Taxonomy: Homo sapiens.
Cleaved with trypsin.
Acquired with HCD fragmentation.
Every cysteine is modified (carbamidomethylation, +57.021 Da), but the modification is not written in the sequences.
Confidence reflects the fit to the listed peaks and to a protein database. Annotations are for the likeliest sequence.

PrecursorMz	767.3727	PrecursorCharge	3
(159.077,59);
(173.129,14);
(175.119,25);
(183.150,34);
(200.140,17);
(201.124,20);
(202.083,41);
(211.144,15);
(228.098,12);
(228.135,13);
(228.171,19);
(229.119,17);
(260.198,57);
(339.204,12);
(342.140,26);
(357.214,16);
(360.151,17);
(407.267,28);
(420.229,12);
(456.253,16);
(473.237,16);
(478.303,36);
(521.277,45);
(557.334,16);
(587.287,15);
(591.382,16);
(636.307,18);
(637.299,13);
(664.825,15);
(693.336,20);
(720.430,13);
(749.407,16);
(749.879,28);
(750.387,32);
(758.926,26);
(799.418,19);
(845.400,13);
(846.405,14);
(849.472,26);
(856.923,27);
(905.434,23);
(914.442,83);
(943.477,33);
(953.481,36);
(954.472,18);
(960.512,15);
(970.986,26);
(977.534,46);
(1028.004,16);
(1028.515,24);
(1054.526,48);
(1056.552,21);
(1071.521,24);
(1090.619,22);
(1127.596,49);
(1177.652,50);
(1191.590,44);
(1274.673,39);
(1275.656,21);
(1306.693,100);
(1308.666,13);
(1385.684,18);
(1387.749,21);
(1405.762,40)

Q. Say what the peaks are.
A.
260.198 → y2+
420.229 → y3+
521.277 → y4+
636.307 → y5+
953.481 → y8+
1054.526 → y9+
1191.590 → y10+
664.825 → y11++
693.336 → y12++
749.879 → y13++
799.418 → y14++
856.923 → y15++
914.442 → y16++
970.986 → y17++
1028.004 → y18++
1071.521 → y19++
159.077 → b2+
360.151 → b4+
473.237 → b5+
587.287 → y10-H2O++
905.434 → y16-H2O++
228.098 → b3-H2O+
342.140 → b4-H2O+
200.140 → internal NI-CO
201.124 → internal ID-CO
202.083 → internal SN
228.135 → internal NI
229.119 → internal ID
750.387 → y13++ isotope
1028.515 → y18++ isotope

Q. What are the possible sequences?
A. SASNIDDVLGHHTGFLDTCLK (99%)
Apparently also in the isolation window: KVESLQEEIAFLK/2 at m/z 767.43, with b2+ 228.171, b3+ 357.214, y3+ 407.267, y4+ 478.303, b5+ 557.334, y6+ 720.430, y7+ 849.472, b8+ 943.477, y8+ 977.534, y9+ 1090.619, b10+ 1127.596, y10+ 1177.652, b11+ 1274.673, y11+ 1306.693, b12+ 1387.749, y12+ 1405.762